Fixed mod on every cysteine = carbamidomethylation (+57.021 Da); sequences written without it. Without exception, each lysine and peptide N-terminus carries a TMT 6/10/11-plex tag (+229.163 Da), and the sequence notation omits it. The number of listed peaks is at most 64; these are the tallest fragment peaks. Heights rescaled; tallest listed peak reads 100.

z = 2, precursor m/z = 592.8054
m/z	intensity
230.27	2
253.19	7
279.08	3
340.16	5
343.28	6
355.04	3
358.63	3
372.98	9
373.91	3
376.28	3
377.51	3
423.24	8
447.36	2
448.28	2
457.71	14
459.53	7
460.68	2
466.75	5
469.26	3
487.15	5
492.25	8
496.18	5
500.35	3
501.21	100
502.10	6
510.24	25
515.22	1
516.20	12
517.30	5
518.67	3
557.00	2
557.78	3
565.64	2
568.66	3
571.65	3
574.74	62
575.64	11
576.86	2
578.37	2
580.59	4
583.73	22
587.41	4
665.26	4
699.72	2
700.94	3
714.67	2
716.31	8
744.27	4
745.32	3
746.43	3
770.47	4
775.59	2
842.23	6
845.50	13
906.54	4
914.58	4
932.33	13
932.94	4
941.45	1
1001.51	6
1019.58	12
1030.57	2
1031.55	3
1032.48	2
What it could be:
* LPFEESSF (99%)
Elemental formula: C53[13C]4H82N9[15N]O17
Monoisotopic mass: 1183.5964 Da
Precursor error: -0.1 ppm
Bond coverage: 6 of 7
Measured neutral mass: 1183.596 Da
Order not fixed by the main ion series: P2-F3
What each peak is:
p-H2O++ 583.73
b5+ 845.50
b7+ 1019.58
y2+ 253.19
b1+ 343.28
b7-H2O+ 1001.51
y3+ 340.16
b3+ 587.41
b6-H2O+ 914.58
y4+ 469.26

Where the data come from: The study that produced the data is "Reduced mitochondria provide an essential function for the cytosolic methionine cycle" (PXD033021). Source species: Paratrimastix pyriformis. Conditions of this sample: material: cells; tmt channels: differential centrifugation subcellular fractions (LOPIT). The proteins were cleaved with trypsin. For these measurements the instrument was Orbitrap Fusion and fragmentation was done by CID. Expect fragment mass errors of up to 0.5 m/z.